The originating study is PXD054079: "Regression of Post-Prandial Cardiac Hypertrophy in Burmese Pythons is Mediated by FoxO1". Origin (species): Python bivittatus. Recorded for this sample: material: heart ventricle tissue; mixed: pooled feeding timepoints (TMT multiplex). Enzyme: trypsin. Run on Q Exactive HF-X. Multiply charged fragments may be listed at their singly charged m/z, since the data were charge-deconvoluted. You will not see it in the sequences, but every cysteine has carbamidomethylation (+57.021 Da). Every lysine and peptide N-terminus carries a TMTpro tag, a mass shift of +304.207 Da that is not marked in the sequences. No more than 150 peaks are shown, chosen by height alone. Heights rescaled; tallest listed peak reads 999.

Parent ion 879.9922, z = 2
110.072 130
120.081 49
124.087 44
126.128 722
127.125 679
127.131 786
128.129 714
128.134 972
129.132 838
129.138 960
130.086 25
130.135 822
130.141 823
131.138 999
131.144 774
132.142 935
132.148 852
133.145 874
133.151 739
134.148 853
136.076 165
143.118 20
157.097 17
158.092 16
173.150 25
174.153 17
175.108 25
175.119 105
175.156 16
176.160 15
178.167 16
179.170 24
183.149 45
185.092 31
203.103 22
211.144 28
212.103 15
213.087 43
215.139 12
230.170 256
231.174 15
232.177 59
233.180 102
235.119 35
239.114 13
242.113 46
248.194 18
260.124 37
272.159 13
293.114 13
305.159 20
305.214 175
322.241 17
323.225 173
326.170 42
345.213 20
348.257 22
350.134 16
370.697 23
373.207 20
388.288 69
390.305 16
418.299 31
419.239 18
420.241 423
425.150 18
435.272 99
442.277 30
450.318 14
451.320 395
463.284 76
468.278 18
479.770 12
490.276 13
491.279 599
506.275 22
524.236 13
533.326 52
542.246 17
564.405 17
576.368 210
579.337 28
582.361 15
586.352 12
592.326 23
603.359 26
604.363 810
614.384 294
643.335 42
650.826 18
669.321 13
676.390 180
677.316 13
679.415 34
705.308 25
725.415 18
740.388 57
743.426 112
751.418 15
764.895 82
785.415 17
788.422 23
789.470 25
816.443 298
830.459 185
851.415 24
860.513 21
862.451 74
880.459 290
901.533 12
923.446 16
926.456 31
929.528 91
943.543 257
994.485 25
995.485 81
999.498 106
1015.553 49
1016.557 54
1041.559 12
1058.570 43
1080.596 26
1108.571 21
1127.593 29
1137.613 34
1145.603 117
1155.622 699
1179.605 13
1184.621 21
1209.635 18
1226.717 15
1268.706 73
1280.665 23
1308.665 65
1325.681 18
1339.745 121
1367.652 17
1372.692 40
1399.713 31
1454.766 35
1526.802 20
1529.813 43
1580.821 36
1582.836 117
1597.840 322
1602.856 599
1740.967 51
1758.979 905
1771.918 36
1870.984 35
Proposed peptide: DVLPVDDSYK (prob. 95%)
Molecular formula: C67[13C]14H129N13[15N]4O25
Monoisotopic mass: 1757.9697 Da
Precursor error: +0.1 ppm
Intensity explained: 67%
Backbone bonds with an ion: 6 of 9
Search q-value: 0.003
Protein: Cytochrome P450 2C4-like (LOC103055717, A0A9F5J345)
Organism: Python bivittatus
Observed mass: 1757.970 Da
Explained peaks:
reporter 126.13
reporter 127.13
reporter 127.13
reporter 128.13
reporter 128.13
reporter 129.13
reporter 129.14
reporter 130.14
reporter 130.14
reporter 131.14
reporter 131.14
reporter 132.14
reporter 132.15
reporter 133.15
reporter 133.15
reporter 134.15
imm(Y) 136.08
intact tag 305.21
b1 420.24
y1 451.32
y2 614.38
y4 816.44
b6 943.54
b7 1058.57
y7 1127.59
b8 1145.60
a9 1280.67
b9 1308.67
y9 1339.75
parent 1758.98